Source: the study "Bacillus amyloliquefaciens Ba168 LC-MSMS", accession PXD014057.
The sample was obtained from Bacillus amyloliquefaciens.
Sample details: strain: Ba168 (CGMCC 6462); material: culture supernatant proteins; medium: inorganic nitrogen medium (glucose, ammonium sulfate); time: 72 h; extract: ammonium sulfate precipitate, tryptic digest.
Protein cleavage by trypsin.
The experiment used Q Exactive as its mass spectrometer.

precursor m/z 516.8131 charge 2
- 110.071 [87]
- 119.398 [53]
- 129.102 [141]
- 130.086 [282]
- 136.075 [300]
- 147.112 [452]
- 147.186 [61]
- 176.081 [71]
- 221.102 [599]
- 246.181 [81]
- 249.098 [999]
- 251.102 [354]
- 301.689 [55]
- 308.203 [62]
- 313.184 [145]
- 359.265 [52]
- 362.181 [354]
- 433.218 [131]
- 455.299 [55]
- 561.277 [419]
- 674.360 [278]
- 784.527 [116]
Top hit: (pyro)-QHLAQLLVK (99%)
Modifications: cyclisation to pyroglutamate on the N-terminus; Chemical formula: C48H81N13O12; Monoisotopic mass: 1031.6128 Da; Mass error: -1.1 ppm; Bond coverage: 7 of 8; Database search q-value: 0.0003; Measured neutral mass: 1031.612 Da
Identified fragments:
imm(H) 110.07
y1-H2O 129.10
y1-NH3 130.09
y1 147.11
a2 221.10
y2 246.18
b2 249.10
internal-LAQ 313.18
y3 359.27
b3 362.18
b4 433.22
b5 561.28
b6 674.36
y7 784.53